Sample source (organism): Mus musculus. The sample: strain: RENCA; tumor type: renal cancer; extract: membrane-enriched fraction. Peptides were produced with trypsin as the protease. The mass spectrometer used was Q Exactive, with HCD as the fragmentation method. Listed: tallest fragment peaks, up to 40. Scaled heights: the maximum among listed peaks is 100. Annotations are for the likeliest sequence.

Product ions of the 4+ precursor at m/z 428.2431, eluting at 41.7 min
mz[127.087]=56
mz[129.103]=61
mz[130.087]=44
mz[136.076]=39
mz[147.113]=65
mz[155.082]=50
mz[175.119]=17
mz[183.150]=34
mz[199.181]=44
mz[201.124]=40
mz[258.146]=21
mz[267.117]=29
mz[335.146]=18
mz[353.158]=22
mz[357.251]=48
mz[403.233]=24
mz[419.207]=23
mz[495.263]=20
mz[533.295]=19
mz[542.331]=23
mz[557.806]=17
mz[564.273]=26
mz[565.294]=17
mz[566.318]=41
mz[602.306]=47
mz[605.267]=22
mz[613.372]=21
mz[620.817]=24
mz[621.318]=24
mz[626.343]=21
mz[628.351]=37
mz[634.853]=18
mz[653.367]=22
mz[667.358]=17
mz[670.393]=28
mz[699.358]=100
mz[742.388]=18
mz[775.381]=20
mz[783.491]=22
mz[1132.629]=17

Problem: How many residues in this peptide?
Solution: It has 15 residues.

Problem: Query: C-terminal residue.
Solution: The residue is lysine (K).

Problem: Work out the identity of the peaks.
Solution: {"y1-H2O": 129.103, "y1-NH3": 130.087, "y1": 147.113, "a2": 199.181, "internal SQH-H2O": 335.146, "internal SQH": 353.158, "y3": 357.251, "y13+++": 495.263, "y5": 542.331, "y10-NH3++": 557.806, "y10++": 566.318, "y11-NH3++": 626.343, "y11++": 634.853, "y6-NH3": 653.367, "y6": 670.393, "y13++": 742.388}

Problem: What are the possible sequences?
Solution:
  ILSQHPNHLQGQPIK - almost certain, 99%

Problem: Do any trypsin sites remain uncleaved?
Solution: It has none.